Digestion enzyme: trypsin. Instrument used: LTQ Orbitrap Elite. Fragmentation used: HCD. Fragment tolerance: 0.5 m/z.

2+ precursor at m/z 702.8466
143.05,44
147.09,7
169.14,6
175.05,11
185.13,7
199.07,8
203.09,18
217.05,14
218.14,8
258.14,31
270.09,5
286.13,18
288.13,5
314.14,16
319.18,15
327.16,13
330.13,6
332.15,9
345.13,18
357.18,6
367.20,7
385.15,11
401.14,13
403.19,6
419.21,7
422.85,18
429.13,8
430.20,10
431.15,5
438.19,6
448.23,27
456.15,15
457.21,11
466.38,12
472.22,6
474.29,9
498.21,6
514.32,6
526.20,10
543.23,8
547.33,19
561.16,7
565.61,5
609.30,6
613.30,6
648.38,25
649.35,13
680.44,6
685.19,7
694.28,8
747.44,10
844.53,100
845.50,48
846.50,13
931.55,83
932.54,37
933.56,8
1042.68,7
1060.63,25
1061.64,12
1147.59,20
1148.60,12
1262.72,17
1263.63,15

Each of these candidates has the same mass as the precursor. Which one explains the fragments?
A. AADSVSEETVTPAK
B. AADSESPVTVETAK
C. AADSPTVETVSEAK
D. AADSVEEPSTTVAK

Answer: B
In terms of matched b and y ions, the counts are 9 for A, 19 for B, 9 for C and 8 for D.

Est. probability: 0.99
Matched peaks:
- 844.53: y8
- 931.55: y9
- 845.50: y8 13C
- 143.05: b2
- 932.54: y9 13C
- 258.14: b3
- 448.23: y4
- 648.38: y6
- 1060.63: y10
- 1147.59: y11
- 547.33: y5
- 422.85: y8^2+
- 345.13: b4
- 1262.72: y12
- 456.15: b5-18
- 1263.63: y12 13C
- 319.18: y3
- 649.35: y6 13C
- 327.16: b4-18
- 466.38: y9^2+
- 1148.60: y11 13C
- 1061.64: y10 13C
- 747.44: y7
- 430.20: y4-18
- 474.29: b5
- 218.14: y2
- 543.23: b6-18
- 561.16: b6
- 1042.68: y10-18
- 147.09: y1